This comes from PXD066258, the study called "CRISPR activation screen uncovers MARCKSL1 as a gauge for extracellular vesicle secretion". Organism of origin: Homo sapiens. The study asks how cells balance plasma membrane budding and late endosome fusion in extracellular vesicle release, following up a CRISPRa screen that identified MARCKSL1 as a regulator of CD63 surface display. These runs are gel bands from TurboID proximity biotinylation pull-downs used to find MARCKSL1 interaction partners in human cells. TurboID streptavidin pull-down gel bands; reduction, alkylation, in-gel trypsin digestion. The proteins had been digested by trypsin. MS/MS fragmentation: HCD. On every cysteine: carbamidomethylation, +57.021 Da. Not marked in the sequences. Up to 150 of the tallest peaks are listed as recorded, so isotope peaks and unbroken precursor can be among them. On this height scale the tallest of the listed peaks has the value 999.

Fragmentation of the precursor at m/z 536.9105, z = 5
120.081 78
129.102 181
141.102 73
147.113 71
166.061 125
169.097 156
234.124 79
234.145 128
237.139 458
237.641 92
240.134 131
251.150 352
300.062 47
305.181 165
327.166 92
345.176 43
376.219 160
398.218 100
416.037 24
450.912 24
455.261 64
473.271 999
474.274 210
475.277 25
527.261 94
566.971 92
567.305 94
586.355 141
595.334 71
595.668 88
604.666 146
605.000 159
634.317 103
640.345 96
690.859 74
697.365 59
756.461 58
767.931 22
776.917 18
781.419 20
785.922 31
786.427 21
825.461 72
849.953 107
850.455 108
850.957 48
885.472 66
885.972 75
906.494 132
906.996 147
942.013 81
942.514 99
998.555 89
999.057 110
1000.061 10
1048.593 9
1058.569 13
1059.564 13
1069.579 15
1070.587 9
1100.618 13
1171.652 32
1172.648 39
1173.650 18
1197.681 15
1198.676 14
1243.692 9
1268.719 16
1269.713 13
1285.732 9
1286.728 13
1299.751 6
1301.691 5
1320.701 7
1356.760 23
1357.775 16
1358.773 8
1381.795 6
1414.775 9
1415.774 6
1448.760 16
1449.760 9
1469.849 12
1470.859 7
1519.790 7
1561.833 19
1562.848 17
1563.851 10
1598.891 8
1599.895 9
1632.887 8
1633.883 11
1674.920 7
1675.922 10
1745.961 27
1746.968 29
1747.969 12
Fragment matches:
147.113: y1 +K
234.145: y2 +S
305.181: y3 +A
376.219: y4 +A
473.271: y5 +P
237.139: y5++
586.355: y6 +L
756.461: y8 +AV
251.150: b2 +IH
398.218: b3 +F
527.261: b4 +E
640.345: b5 +L
697.365: b6 +G
825.461: b7 +K
1069.579: b9 +PF
1197.681: b10 +K
785.922: b13++ +PFE
849.953: b14++ +Q
566.971: b14+++
906.494: b15++ +L
604.666: b15+++
998.555: b17++ +LA
129.102: y1-H2O
455.261: y5-H2O
776.917: b13-H2O++
141.102: internal PA-CO
169.097: internal PA
240.134: internal PAA
327.166: internal PAAS
120.081: imm. F
237.641: y5++ iso1
474.274: y5 iso1
475.277: y5 iso2
567.305: b14+++ iso1
605.000: b15+++ iso1
786.427: b13++ iso1
850.455: b14++ iso1
850.957: b14++ iso2
906.996: b15++ iso1
999.057: b17++ iso1
1070.587: b9 iso1
1198.676: b10 iso1
Candidate peptides:
#1 IHFELGKPFKPFEQLLAVLPAASK (prob. 0.99)
Formula: C130H202N30O31
Error: +0.3 ppm
Matched intensity: 78%
Bonds covered: 19 of 23
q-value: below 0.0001
Source protein: 5'-3' exoribonuclease 1 (XRN1, Q8IZH2)
Position in protein: 500-523
Organism: Homo sapiens
Neutral mass: 2679.516 Da